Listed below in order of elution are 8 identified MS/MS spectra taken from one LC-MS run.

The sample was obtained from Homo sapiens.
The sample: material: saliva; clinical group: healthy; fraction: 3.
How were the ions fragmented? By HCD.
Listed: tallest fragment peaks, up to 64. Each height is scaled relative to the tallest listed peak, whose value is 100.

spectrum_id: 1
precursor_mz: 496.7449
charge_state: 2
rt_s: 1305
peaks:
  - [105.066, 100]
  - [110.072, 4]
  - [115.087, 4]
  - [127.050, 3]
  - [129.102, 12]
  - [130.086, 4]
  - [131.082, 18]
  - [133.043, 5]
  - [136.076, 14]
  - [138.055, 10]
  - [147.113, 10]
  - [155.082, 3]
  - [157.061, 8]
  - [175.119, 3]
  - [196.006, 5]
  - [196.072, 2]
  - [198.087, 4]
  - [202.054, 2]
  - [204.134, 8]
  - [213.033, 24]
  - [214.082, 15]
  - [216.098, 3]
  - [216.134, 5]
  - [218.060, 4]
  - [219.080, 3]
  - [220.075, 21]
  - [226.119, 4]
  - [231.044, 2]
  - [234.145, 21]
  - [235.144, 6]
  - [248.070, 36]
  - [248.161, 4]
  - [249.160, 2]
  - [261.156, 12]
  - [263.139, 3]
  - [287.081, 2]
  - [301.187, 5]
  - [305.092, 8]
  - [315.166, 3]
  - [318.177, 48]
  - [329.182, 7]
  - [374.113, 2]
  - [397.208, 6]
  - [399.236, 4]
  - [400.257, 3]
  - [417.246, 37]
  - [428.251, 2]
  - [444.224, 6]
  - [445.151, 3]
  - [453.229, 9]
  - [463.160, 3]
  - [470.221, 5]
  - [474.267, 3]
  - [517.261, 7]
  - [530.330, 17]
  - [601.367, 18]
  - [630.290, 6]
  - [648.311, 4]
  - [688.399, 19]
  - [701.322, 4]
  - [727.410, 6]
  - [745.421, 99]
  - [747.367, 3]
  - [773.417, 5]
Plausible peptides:
- SC[Carbamidomethyl]GSAIVGGGK (confidence 0.99)
Elemental formula: C39H69N13O15S
Calculated monoisotopic mass: 991.4757 Da
Cleavages seen: 10 of 10
Source protein: Keratin, type II cytoskeletal 4 (KRT4, P19013)
Organism: Homo sapiens
Peak annotations:
m/z 147.113: y1
m/z 204.134: y2
m/z 261.156: y3
m/z 318.177: y4
m/z 417.246: y5
m/z 530.330: y6
m/z 601.367: y7
m/z 301.187: y7²⁺
m/z 688.399: y8
m/z 745.421: y9
m/z 453.229: y10²⁺
m/z 248.070: b2
m/z 305.092: b3
m/z 463.160: b5
m/z 129.102: y1-H2O
m/z 130.086: y1-NH3
m/z 727.410: y9-H2O
m/z 444.224: y10-H2O²⁺
m/z 287.081: b3-H2O
m/z 374.113: b4-H2O
m/z 445.151: b5-H2O
m/z 220.075: a2
m/z 198.087: int(GSA-H2O)
m/z 216.098: int(GSA)
m/z 218.060: int(C[Carbamidomethyl]G)
m/z 329.182: int(GSAI)
m/z 133.043: imm(C(cam))

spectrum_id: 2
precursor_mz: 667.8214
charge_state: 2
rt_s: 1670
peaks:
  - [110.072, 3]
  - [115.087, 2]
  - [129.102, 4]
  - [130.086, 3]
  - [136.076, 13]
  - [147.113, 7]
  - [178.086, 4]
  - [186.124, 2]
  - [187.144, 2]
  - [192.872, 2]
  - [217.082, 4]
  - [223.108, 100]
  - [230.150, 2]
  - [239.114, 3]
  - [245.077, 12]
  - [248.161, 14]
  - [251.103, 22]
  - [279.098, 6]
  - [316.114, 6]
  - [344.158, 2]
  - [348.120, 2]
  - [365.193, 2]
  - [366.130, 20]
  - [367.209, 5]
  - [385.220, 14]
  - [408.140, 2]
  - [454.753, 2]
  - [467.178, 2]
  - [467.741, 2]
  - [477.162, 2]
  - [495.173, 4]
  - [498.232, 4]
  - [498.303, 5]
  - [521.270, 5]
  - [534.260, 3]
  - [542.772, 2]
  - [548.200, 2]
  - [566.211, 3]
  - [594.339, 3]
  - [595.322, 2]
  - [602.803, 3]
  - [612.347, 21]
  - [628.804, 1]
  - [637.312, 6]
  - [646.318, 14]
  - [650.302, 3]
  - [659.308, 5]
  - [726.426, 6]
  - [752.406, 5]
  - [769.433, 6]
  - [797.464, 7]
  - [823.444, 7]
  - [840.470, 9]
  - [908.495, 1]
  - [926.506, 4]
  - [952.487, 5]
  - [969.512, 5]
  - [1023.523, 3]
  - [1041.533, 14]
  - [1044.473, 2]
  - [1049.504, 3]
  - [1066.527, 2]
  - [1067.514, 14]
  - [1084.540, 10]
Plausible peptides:
- SYDEAR[Deamidated]NLHTK (confidence 0.98)
Elemental formula: C56H87N17O21
Calculated monoisotopic mass: 1333.6262 Da
Cleavages seen: 9 of 10
Source protein: Spectrin beta chain, non-erythrocytic 2 (SPTBN2, O15020)
Organism: Homo sapiens
Peak annotations:
m/z 147.113: y1
m/z 248.161: y2
m/z 385.220: y3
m/z 498.303: y4
m/z 612.347: y5
m/z 769.433: y6
m/z 840.470: y7
m/z 969.512: y8
m/z 1084.540: y9
m/z 542.772: y9²⁺
m/z 251.103: b2
m/z 366.130: b3
m/z 495.173: b4
m/z 566.211: b5
m/z 129.102: y1-H2O
m/z 130.086: y1-NH3
m/z 230.150: y2-H2O
m/z 367.209: y3-H2O
m/z 594.339: y5-H2O
m/z 595.322: y5-NH3
m/z 752.406: y6-NH3
m/z 823.444: y7-NH3
m/z 952.487: y8-NH3
m/z 1066.527: y9-H2O
m/z 1067.514: y9-NH3
m/z 534.260: y9-NH3²⁺
m/z 348.120: b3-H2O
m/z 477.162: b4-H2O
m/z 548.200: b5-H2O
m/z 223.108: a2
m/z 467.178: a4
m/z 659.308: parent-NH3²⁺
m/z 217.082: int(DE-CO)
m/z 239.114: int(HT)
m/z 245.077: int(DE)
m/z 279.098: int(YD)
m/z 316.114: int(DEA)
m/z 365.193: int(NLH)
m/z 408.140: int(YDE)
m/z 110.072: imm(H)
m/z 136.076: imm(Y)

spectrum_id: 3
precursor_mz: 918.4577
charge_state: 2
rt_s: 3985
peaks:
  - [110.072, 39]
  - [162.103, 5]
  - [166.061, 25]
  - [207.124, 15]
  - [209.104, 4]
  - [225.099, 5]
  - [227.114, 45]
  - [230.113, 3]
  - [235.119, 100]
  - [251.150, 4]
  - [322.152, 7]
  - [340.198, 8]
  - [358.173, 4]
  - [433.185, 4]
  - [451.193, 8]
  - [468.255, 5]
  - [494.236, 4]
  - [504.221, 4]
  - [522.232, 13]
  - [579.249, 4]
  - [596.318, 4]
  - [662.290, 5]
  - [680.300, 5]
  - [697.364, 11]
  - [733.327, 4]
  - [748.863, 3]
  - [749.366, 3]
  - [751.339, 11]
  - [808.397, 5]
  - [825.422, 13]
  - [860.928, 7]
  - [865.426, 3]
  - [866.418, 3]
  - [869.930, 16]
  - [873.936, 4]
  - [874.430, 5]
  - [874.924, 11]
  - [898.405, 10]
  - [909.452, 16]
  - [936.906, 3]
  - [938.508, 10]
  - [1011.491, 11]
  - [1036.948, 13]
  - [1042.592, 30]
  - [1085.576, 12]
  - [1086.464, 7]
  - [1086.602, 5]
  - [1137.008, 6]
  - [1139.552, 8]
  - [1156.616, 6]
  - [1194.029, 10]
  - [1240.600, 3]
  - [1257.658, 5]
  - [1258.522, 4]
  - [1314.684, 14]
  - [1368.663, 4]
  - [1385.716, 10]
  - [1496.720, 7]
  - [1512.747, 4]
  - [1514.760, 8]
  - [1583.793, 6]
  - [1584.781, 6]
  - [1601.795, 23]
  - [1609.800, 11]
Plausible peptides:
- PHSEAGTAFIQTQQLHA (confidence 0.99)
Elemental formula: C80H122N24O26
Calculated monoisotopic mass: 1834.8962 Da
Cleavages seen: 16 of 16
Source protein: Pyruvate kinase PKM (PKM, P14618)
Organism: Homo sapiens
Peak annotations:
m/z 227.114: y2
m/z 340.198: y3
m/z 468.255: y4
m/z 596.318: y5
m/z 697.364: y6
m/z 825.422: y7
m/z 938.508: y8
m/z 1085.576: y9
m/z 1156.616: y10
m/z 1257.658: y11
m/z 1314.684: y12
m/z 1385.716: y13
m/z 1514.760: y14
m/z 1601.795: y15
m/z 869.930: y16²⁺
m/z 235.119: b2
m/z 322.152: b3
m/z 451.193: b4
m/z 522.232: b5
m/z 579.249: b6
m/z 680.300: b7
m/z 751.339: b8
m/z 898.405: b9
m/z 1011.491: b10
m/z 1139.552: b11
m/z 1240.600: b12
m/z 1368.663: b13
m/z 1496.720: b14
m/z 748.863: b14²⁺
m/z 1609.800: b15
m/z 873.936: b16²⁺
m/z 209.104: y2-H2O
m/z 808.397: y7-NH3
m/z 749.366: y14-NH3²⁺
m/z 1583.793: y15-H2O
m/z 1584.781: y15-NH3
m/z 860.928: y16-H2O²⁺
m/z 433.185: b4-H2O
m/z 504.221: b5-H2O
m/z 662.290: b7-H2O
m/z 733.327: b8-H2O
m/z 865.426: b16-NH3²⁺
m/z 207.124: a2
m/z 494.236: a5
m/z 909.452: parent-H2O²⁺
m/z 225.099: int(HS)
m/z 230.113: int(QT)
m/z 251.150: int(LH)
m/z 358.173: int(QTQ)
m/z 110.072: imm(H)

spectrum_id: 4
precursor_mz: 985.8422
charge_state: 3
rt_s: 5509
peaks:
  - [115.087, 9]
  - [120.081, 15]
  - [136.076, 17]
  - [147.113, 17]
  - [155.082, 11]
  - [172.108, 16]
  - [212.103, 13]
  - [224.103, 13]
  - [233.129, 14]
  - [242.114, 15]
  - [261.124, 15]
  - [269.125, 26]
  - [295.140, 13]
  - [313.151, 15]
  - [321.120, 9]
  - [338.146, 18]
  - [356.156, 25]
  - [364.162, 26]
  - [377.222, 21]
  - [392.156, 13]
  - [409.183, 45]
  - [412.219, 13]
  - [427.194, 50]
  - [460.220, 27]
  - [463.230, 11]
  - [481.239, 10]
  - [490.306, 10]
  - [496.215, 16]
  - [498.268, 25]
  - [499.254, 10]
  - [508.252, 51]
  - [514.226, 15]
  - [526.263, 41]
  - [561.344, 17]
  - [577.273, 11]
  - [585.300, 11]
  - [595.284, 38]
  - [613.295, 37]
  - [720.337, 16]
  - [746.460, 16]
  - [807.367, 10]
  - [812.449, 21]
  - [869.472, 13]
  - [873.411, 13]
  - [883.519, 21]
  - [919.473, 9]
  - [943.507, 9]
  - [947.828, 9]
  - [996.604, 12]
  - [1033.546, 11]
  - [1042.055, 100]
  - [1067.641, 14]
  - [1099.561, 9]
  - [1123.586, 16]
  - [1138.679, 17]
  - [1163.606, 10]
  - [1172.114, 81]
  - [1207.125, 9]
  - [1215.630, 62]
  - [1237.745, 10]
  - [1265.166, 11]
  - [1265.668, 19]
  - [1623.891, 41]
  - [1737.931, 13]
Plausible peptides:
- GGPGSAVSPYPTFNPSSDVAALHKAIMVKG (confidence 0.99)
Elemental formula: C132H207N35O40S
Calculated monoisotopic mass: 2954.4960 Da
Cleavages seen: 17 of 29
Source protein: Annexin A1 (ANXA1, P04083)
Organism: Homo sapiens
Peak annotations:
m/z 746.460: y7
m/z 883.519: y8
m/z 996.604: y9
m/z 1067.641: y10
m/z 1138.679: y11
m/z 1237.745: y12
m/z 1623.891: y16
m/z 812.449: y16²⁺
m/z 1737.931: y17
m/z 869.472: y17²⁺
m/z 1042.055: y20²⁺
m/z 1123.586: y21²⁺
m/z 1172.114: y22²⁺
m/z 1215.630: y23²⁺
m/z 1265.166: y24²⁺
m/z 947.828: y28³⁺
m/z 212.103: b3
m/z 269.125: b4
m/z 356.156: b5
m/z 427.194: b6
m/z 526.263: b7
m/z 613.295: b8
m/z 873.411: b10
m/z 1033.546: y20-NH3²⁺
m/z 1163.606: y22-NH3²⁺
m/z 1207.125: y23-NH3²⁺
m/z 338.146: b5-H2O
m/z 409.183: b6-H2O
m/z 508.252: b7-H2O
m/z 595.284: b8-H2O
m/z 498.268: a7
m/z 585.300: a8
m/z 155.082: int(GP)
m/z 224.103: int(PGS-H2O)
m/z 233.129: int(PY-CO)
m/z 242.114: int(PGS)
m/z 261.124: int(PY)
m/z 313.151: int(PGSA)
m/z 412.219: int(PGSAV)
m/z 460.220: int(PTFN)
m/z 499.254: int(PGSAVS)
m/z 720.337: int(PYPTFN)
m/z 120.081: imm(F)
m/z 136.076: imm(Y)
m/z 1265.668: y24²⁺ iso1

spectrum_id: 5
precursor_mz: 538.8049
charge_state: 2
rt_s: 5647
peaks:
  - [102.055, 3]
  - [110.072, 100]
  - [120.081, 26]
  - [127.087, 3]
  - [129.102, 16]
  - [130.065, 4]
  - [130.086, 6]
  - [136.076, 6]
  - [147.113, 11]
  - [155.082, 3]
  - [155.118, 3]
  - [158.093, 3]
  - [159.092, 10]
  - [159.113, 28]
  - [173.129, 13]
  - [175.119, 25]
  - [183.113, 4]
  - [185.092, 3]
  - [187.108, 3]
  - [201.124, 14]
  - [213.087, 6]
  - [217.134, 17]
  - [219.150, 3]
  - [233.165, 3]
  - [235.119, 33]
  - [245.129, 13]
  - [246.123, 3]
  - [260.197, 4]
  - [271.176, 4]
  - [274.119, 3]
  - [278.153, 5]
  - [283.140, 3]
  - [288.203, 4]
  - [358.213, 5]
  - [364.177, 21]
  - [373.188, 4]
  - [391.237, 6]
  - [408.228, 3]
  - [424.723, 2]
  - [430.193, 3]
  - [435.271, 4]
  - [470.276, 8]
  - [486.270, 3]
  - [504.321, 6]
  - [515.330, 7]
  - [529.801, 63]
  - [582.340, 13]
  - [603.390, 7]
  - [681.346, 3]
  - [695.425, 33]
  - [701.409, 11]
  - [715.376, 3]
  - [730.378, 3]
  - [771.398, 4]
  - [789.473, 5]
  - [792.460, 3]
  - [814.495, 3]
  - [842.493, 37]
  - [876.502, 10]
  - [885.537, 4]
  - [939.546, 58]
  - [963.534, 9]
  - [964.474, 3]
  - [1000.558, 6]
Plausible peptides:
- HPFLFFIR (confidence 0.99)
Elemental formula: C56H77N13O9
Calculated monoisotopic mass: 1075.5967 Da
Cleavages seen: 7 of 7
Peak annotations:
m/z 175.119: y1
m/z 288.203: y2
m/z 435.271: y3
m/z 582.340: y4
m/z 695.425: y5
m/z 842.493: y6
m/z 939.546: y7
m/z 470.276: y7²⁺
m/z 235.119: b2
m/z 158.093: y1-NH3
m/z 271.176: y2-NH3
m/z 364.177: b3-H2O
m/z 771.398: b6-H2O
m/z 529.801: parent-H2O²⁺
m/z 217.134: int(PF-CO)
m/z 245.129: int(PF)
m/z 358.213: int(PFL)
m/z 408.228: int(FLF)
m/z 110.072: imm(H)
m/z 120.081: imm(F)

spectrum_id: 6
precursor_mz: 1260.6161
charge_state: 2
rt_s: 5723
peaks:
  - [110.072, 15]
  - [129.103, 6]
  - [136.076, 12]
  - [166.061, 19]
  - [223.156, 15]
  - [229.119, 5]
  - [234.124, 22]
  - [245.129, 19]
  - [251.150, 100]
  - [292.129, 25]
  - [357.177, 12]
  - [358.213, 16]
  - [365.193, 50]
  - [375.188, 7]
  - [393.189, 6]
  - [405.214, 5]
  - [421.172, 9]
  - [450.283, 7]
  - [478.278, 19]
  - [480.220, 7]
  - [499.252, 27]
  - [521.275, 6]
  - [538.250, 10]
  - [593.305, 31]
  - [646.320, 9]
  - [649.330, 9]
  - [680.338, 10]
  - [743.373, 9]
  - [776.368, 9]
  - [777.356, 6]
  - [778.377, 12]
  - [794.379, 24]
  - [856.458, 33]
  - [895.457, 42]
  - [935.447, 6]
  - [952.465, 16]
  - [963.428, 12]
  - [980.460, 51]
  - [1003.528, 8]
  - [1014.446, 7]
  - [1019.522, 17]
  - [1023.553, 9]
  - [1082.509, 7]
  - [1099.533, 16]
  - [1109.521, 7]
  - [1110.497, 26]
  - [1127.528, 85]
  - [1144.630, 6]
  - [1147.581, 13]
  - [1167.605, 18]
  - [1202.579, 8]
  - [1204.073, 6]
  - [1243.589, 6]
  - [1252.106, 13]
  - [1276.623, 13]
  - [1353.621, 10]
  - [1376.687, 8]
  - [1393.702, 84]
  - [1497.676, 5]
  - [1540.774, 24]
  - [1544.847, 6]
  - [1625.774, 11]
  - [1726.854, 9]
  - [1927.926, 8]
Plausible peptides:
- LHNLN[Deamidated]SNWFPEGSKPFIYQEV (confidence 0.99)
Elemental formula: C118H166N28O34
Calculated monoisotopic mass: 2519.2121 Da
Cleavages seen: 15 of 20
Peak annotations:
m/z 375.188: y3
m/z 538.250: y4
m/z 895.457: y7
m/z 1023.553: y8
m/z 1167.605: y10
m/z 1393.702: y12
m/z 1540.774: y13
m/z 1726.854: y14
m/z 1927.926: y16
m/z 1204.073: y20²⁺
m/z 251.150: b2
m/z 365.193: b3
m/z 478.278: b4
m/z 593.305: b5
m/z 680.338: b6
m/z 794.379: b7
m/z 980.460: b8
m/z 1127.528: b9
m/z 1353.621: b11
m/z 1497.676: b13
m/z 1625.774: b14
m/z 935.447: b16²⁺
m/z 229.119: y2-H2O
m/z 357.177: y3-H2O
m/z 1376.687: y12-NH3
m/z 776.368: b7-H2O
m/z 777.356: b7-NH3
m/z 963.428: b8-NH3
m/z 1109.521: b9-H2O
m/z 1110.497: b9-NH3
m/z 223.156: a2
m/z 450.283: a4
m/z 952.465: a8
m/z 1099.533: a9
m/z 1252.106: parent-NH3²⁺
m/z 245.129: int(FP)
m/z 292.129: int(YQ)
m/z 358.213: int(PFI)
m/z 405.214: int(IYQ)
m/z 421.172: int(YQE)
m/z 480.220: int(HNLN[Deamidated])
m/z 499.252: int(PEGSK)
m/z 521.275: int(PFIY)
m/z 778.377: int(PFIYQE)
m/z 110.072: imm(H)
m/z 136.076: imm(Y)

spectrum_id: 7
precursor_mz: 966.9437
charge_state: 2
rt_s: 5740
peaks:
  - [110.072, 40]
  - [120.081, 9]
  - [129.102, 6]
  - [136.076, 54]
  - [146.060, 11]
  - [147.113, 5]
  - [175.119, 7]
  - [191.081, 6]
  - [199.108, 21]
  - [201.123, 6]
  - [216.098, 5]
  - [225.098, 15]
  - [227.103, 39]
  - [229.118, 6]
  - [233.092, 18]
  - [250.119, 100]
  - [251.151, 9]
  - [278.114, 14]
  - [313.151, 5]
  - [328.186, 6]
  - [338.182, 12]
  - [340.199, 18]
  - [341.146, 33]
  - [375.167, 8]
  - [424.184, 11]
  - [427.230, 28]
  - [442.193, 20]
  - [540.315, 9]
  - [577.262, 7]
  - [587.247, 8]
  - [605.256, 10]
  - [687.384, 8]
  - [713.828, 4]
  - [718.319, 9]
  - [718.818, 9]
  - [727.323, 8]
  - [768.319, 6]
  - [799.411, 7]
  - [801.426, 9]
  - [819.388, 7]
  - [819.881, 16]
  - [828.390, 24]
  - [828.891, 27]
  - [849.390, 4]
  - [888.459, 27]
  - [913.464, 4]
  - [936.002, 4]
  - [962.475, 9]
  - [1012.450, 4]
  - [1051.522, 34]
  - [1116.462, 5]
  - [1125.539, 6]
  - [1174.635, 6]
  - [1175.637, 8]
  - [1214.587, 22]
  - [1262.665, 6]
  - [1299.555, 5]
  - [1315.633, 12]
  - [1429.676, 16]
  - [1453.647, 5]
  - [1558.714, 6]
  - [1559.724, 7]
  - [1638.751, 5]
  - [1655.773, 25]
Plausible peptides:
- NYPENTYYSNFISHLA (confidence 0.99)
Elemental formula: C89H121N21O28
Calculated monoisotopic mass: 1931.8690 Da
Cleavages seen: 12 of 15
Source protein: Carbonic anhydrase 6 (CA6, P23280)
Organism: Homo sapiens
Peak annotations:
m/z 340.199: y3
m/z 427.230: y4
m/z 540.315: y5
m/z 687.384: y6
m/z 801.426: y7
m/z 888.459: y8
m/z 1051.522: y9
m/z 1214.587: y10
m/z 1315.633: y11
m/z 1429.676: y12
m/z 1558.714: y13
m/z 1655.773: y14
m/z 828.390: y14²⁺
m/z 278.114: b2
m/z 375.167: b3
m/z 1638.751: y14-NH3
m/z 819.388: y14-H2O²⁺
m/z 819.881: y14-NH3²⁺
m/z 250.119: a2
m/z 199.108: int(PE-CO)
m/z 201.123: int(IS)
m/z 216.098: int(NT)
m/z 225.098: int(SH)
m/z 227.103: int(PE)
m/z 251.151: int(HL)
m/z 338.182: int(ISH)
m/z 341.146: int(PEN)
m/z 442.193: int(PENT)
m/z 605.256: int(PENTY)
m/z 768.319: int(PENTYY)
m/z 110.072: imm(H)
m/z 120.081: imm(F)
m/z 136.076: imm(Y)
m/z 828.891: y14²⁺ iso1
m/z 1559.724: y13 iso1

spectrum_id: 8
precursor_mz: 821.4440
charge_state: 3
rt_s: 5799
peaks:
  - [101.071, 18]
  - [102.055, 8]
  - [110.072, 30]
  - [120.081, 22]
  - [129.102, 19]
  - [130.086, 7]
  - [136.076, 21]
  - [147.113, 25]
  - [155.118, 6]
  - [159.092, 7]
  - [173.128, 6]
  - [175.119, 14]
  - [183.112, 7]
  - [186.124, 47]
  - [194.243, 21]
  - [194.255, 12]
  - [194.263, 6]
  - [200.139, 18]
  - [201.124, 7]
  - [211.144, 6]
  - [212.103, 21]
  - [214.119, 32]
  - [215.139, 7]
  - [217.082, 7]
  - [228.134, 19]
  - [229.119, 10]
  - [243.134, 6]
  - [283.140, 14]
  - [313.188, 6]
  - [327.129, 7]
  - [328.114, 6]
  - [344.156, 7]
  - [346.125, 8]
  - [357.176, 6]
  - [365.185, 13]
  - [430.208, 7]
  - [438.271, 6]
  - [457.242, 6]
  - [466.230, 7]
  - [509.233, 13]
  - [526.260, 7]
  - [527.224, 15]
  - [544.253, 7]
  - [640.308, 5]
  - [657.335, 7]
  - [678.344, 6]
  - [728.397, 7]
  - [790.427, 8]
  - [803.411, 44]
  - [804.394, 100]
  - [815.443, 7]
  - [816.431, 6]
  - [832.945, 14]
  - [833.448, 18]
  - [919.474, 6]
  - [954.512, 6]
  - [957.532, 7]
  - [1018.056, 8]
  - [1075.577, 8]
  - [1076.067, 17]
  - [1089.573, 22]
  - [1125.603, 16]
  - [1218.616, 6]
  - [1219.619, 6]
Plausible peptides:
- NVVDKLEPVLHEGLETVDNTLK (confidence 0.90)
Elemental formula: C108H180N28O37
Calculated monoisotopic mass: 2461.3064 Da
Cleavages seen: 10 of 21
Source protein: BPI fold-containing family A member 2 (BPIFA2, Q96DR5)
Organism: Homo sapiens
Peak annotations:
m/z 147.113: y1
m/z 790.427: y7
m/z 919.474: y8
m/z 1089.573: y10
m/z 1218.616: y11
m/z 678.344: y12²⁺
m/z 832.945: y15²⁺
m/z 1018.056: y18²⁺
m/z 1075.577: y19²⁺
m/z 214.119: b2
m/z 313.188: b3
m/z 129.102: y1-H2O
m/z 130.086: y1-NH3
m/z 186.124: a2
m/z 815.443: parent-H2O³⁺
m/z 102.055: imm(E)
m/z 110.072: imm(H)
m/z 833.448: y15²⁺ iso1
m/z 1219.619: y11 iso1